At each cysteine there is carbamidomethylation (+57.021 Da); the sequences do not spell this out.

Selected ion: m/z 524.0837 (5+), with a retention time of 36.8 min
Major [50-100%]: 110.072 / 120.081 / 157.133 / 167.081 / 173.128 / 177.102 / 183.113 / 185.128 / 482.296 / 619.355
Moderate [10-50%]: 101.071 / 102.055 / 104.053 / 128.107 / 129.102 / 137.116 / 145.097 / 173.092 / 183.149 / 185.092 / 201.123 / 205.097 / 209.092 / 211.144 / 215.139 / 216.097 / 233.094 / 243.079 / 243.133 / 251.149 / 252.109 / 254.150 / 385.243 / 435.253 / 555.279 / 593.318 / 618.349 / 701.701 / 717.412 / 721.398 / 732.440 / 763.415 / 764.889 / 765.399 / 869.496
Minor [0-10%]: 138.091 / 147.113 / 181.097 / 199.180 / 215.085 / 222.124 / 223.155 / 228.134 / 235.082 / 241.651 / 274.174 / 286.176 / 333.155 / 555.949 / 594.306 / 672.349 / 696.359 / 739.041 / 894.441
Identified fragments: 185.128 (y1) | 482.296 (y4) | 241.651 (y4 2+) | 619.355 (y5) | 732.440 (y6) | 869.496 (y7) | 435.253 (y7 2+) | 593.318 (y10 2+) | 672.349 (y12 2+) | 764.889 (y15 2+) | 555.949 (y16 3+) | 701.701 (y20 3+) | 201.123 (b2) | 385.243 (b4) | 183.113 (b2-H2O) | 254.150 (b3-H2O) | 173.128 (a2) | 145.097 (internal TA-CO) | 167.081 (internal PS-H2O) | 173.092 (internal TA) | 183.149 (internal PI-CO) | 185.092 (internal PS) | 211.144 (internal PI) | 215.139 (internal IE-CO) | 216.097 (internal GAS) | 223.155 (internal HL-CO) | 228.134 (internal IN) | 243.133 (internal IE) | 251.149 (internal HL) | 252.109 (internal NH) | 286.176 (internal TAI) | 101.071 (Q immonium) | 102.055 (E immonium) | 110.072 (H immonium)
Hits:
* VTAIEPIINHGGASASTQHLHPSLR[+10.0083] - confident, 99%
Elemental formula: C107[13C]6H184N32[15N]4O35; Mass error: +0.5 ppm; Share of listed intensity explained: 62%; Observed mass: 2615.382 Da

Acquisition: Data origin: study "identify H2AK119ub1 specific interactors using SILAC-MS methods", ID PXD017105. The sample was obtained from Homo sapiens. Sample conditions: strain: HEK293T; material: nuclear extract pull-down; extract: mononucleosome pull-down, in-gel digest; bait: H2AK119ub1 mononucleosome and unmodified H2A mononucleosome mixed. Proteins were cut into peptides with trypsin. Peptides were fragmented with HCD and the spectra were recorded on Q Exactive.